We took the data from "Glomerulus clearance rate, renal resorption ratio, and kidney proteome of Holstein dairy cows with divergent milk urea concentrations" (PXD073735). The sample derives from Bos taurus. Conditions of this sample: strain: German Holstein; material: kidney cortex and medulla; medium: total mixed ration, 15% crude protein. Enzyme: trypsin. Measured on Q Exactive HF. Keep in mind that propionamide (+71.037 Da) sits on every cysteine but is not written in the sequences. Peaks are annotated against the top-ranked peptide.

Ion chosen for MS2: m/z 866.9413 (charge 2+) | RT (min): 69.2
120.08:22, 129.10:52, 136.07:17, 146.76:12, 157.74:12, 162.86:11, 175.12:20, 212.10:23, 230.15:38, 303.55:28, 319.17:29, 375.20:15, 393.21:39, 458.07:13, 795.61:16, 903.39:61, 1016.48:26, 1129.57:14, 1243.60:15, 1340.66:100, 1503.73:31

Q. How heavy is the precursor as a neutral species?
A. The value is 1731.868 Da, the product of (m/z − 1.00728) and 2.

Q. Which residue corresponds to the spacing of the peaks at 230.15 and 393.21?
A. The peaks are 163.06 apart, matching tyrosine (Y) with residue mass 163.06.

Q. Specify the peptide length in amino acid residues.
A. The peptide has 14 residues.

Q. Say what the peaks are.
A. 175.12 [y1], 903.39 [y7], 1016.48 [y8], 1129.57 [y9], 1243.60 [y10], 1340.66 [y11], 1503.73 [y12], 230.15 [b2], 393.21 [b3], 375.20 [b3-H2O], 212.10 [int PN], 136.07 [Imm-Y]

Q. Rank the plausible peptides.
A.
1. TKYPNLISYSYMPR, probability 99%

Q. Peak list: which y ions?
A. y1, y7, y8, y9, y10, y11 and y12.

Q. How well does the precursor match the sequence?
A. The expected m/z is 866.9400, making the error +1.5 ppm.

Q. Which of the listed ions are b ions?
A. b2 and b3.